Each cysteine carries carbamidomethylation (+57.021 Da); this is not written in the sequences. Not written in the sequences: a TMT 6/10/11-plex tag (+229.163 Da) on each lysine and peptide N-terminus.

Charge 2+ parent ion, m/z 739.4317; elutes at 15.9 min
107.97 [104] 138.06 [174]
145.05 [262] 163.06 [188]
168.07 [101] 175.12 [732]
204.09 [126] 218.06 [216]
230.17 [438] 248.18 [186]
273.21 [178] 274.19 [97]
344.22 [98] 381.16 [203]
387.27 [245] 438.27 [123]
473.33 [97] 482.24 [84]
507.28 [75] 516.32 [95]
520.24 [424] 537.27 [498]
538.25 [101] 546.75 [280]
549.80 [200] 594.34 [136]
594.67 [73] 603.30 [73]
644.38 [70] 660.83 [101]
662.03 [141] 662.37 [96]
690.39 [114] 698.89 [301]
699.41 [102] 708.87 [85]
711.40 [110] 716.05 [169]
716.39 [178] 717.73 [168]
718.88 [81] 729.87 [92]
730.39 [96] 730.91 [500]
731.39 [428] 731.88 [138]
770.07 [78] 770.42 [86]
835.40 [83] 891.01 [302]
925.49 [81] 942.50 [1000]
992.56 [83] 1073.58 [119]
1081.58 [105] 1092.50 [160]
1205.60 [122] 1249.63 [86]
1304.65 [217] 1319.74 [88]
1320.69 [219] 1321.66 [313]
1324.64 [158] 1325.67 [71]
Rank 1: NYVENRPK (very likely, 90%)
Mods: only the fixed ones; Molecular formula: C60[13C]8H110N16[15N]2O18; Calculated mass: 1476.8455 Da; Error: +2.3 ppm; Bond coverage: 3 of 7; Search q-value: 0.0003; Residues the ladder does not order: V3-R6, P7-K8
Fragment assignments: {"230.17": "whole tag", "344.22": "b1", "473.33": "y2", "507.28": "b2", "730.91": "precursor-NH3 2+"}

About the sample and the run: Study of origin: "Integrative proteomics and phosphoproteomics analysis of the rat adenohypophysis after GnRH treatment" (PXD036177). The sample derives from Rattus norvegicus. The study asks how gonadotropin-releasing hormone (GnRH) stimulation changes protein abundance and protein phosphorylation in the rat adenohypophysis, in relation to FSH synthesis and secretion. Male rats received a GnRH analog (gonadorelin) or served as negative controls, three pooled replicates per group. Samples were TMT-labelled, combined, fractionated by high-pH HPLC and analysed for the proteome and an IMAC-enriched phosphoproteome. Recorded for this sample: material: adenohypophysis; multiplexed conditions: negative control and GnRH (gonadorelin) treated. Enzymatic digestion was performed using trypsin. Mass spectrometer Q Exactive HF, fragmentation HCD.